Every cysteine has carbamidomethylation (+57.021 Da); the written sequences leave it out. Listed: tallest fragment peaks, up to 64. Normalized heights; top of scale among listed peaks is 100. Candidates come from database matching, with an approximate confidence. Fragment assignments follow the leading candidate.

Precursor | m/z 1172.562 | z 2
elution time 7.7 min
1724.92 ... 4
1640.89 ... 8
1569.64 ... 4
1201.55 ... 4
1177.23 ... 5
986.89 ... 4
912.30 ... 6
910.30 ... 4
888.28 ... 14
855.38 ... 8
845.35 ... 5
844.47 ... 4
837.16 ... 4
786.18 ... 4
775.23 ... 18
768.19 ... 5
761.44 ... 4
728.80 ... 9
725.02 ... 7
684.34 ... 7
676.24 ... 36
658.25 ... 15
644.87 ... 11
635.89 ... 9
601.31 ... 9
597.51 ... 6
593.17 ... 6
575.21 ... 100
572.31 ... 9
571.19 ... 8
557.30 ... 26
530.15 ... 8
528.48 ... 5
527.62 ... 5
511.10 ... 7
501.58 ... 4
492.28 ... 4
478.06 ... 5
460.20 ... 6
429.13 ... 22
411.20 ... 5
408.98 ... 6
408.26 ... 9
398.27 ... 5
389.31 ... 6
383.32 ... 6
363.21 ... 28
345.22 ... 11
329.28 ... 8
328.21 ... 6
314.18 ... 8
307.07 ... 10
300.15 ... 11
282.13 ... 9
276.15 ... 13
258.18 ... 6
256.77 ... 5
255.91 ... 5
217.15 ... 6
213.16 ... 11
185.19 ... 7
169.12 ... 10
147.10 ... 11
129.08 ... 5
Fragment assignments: {"y(1)-H2O": 129.08, "y(1)": 147.10, "y(2)-H2O": 258.18, "y(2)": 276.15, "y(3)-H2O": 345.22, "y(3)": 363.21, "y(4)-H2O": 460.20, "y(4)": 478.06, "b(4)-NH3": 511.10, "y(5)-H2O": 557.30, "y(11) 2+": 572.31, "y(5)": 575.21, "b(11) 2+": 601.31, "b(12)-H2O 2+": 635.89, "b(12) 2+": 644.87, "y(6)-H2O": 658.25, "y(6)": 676.24, "b(14) 2+": 728.80, "b(6)-H2O": 768.19, "y(7)": 775.23, "b(6)": 786.18, "y(17) 2+": 844.47, "a(7)": 845.35, "b(7)-H2O": 855.38, "y(8)": 888.28, "b(8)-H2O": 912.30, "y(19) 2+": 986.89, "b(11)": 1201.55, "b(15)": 1569.64}
Peptide call: ELEREESGAAESPALVTPDSEK, very strong
Bonds covered: 13 of 21
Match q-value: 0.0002
Order taken from the database: E1-E3, R4-E5, S7-E11, P13-A14

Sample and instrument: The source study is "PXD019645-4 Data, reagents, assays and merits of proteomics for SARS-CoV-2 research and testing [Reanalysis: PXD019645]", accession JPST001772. Proteins were digested with trypsin. Acquisition instrument: Orbitrap Fusion Lumos. MS2 resolution: low (0.5 m/z tolerance).